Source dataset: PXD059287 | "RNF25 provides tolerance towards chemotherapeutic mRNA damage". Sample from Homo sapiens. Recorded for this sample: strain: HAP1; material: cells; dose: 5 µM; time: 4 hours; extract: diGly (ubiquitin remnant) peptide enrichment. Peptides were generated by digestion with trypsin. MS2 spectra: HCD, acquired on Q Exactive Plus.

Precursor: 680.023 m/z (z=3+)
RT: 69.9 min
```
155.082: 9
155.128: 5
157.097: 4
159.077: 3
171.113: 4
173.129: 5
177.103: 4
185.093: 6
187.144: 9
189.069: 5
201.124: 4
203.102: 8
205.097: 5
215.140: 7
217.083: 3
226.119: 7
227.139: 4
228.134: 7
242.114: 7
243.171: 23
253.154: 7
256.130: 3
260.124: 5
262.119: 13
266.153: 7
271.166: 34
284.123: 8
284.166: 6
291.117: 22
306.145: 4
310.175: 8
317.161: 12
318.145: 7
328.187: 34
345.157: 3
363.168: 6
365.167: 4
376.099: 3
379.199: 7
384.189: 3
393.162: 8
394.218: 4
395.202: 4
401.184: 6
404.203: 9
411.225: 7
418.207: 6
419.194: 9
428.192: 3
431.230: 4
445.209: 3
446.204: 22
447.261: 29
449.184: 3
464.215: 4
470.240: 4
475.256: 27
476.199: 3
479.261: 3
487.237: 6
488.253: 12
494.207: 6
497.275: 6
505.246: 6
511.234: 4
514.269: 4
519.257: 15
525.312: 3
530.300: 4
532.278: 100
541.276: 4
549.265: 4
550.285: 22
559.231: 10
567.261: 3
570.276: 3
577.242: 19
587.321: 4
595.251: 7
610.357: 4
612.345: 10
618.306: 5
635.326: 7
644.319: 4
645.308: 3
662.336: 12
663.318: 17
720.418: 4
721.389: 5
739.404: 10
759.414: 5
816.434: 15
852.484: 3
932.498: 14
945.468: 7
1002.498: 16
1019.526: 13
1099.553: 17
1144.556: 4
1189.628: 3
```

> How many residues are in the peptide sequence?
Residues: 19.

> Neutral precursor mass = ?
That works out to 2037.047 Da: (m/z − 1.00728) × 3.

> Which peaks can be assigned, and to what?
  155.128 y1+
  525.312 y4+
  612.345 y5+
  759.414 y6+
  816.434 y7+
  1002.498 y9+
  1099.553 y10+
  550.285 y10++
  159.077 b2+
  256.130 b3+
  384.189 b4+
  497.275 b5+
  610.357 b6+
  739.404 b7+
  852.484 b8+
  394.218 y3-H2O+
  395.202 y3-NH3+
  541.276 y10-H2O++
  479.261 b5-H2O+
  721.389 b7-H2O+
  228.134 a3+

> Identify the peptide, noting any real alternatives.
TGPQLLELSPGEGFSIQEK[Label:13C(6)15N(2)]
How sure: almost certain, 99%

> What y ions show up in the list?
y1, y4, y5, y6, y7, y9 and y10.

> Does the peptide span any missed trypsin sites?
The peptide contains none.

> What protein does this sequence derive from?
Dystonin (DST, Q03001), residues 6000 to 6018.

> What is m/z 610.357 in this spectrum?
What appears at m/z 610.357 is b6+, namely the first 6 residues (TGPQLL), charge 1+.